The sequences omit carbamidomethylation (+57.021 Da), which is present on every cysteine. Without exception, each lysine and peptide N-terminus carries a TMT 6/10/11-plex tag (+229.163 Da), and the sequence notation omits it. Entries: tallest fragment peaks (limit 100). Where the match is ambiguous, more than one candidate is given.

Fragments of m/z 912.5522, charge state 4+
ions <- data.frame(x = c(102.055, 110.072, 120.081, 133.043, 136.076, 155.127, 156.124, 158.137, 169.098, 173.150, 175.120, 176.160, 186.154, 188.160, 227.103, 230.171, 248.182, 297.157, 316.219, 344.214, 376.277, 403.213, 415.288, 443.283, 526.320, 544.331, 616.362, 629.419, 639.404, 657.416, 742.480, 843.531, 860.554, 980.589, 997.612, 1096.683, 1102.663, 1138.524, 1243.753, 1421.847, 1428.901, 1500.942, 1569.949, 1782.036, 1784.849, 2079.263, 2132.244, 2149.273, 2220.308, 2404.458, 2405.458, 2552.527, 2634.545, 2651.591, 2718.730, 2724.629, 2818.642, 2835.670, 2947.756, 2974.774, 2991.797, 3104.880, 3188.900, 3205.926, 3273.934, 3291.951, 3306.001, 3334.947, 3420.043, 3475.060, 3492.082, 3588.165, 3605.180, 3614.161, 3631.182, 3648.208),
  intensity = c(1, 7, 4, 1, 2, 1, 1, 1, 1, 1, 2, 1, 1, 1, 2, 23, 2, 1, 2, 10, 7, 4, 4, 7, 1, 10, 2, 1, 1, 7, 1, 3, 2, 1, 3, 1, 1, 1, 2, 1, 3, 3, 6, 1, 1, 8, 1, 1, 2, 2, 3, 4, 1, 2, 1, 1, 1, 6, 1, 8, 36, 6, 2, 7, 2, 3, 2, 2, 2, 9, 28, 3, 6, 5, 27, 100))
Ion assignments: 376.277 y_1, 860.554 y_5, 997.612 y_6, 1096.683 y_7, 1243.753 y_8, 1569.949 y_11, 1782.036 y_13, 344.214 b_1, 443.283 b_2, 544.331 b_3, 657.416 b_4, 1428.901 b_9, 2404.458 b_18, 742.480 y_4-NH3, 843.531 y_5-NH3, 980.589 y_6-NH3, 526.320 b_3-H2O, 639.404 b_4-H2O, 316.219 a_1, 415.288 a_2, 629.419 a_4, 110.072 immonium H, 120.081 immonium F, 230.171 whole tag, 2405.458 b_18 M+1
ID: NVTLPAVFKAPIRPDIVNFVHTNLRK (prob. 0.90)
Modified residues: only the fixed ones; Molecular formula: C161[13C]12H283N42[15N]3O40; Calculated monoisotopic mass: 3646.1808 Da; Precursor mass error: -0.3 ppm; Share of listed intensity explained: 27%; Bond coverage: 12 of 25; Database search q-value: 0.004; Source protein: Large ribosomal subunit protein uL4 (RPL4, P36578); Protein positions: 21-46; Protein's organism: Homo sapiens

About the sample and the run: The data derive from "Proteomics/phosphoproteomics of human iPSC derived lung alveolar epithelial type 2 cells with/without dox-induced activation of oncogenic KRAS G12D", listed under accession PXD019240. Species: Homo sapiens. Sample details: strain: iPSC line with NKX2-1 GFP and SFTPC tdTomato reporters; material: iPSC-derived alveolar epithelial type 2 cells; genotype: doxycycline-inducible KRAS G12D in AAVS1; extract: whole proteome; tmt mix: doxycycline vs vehicle. The sample was digested using trypsin. Spectra from Q Exactive HF-X. Processing: isotope clusters collapsed and converted to charge 1; other peaks left as measured.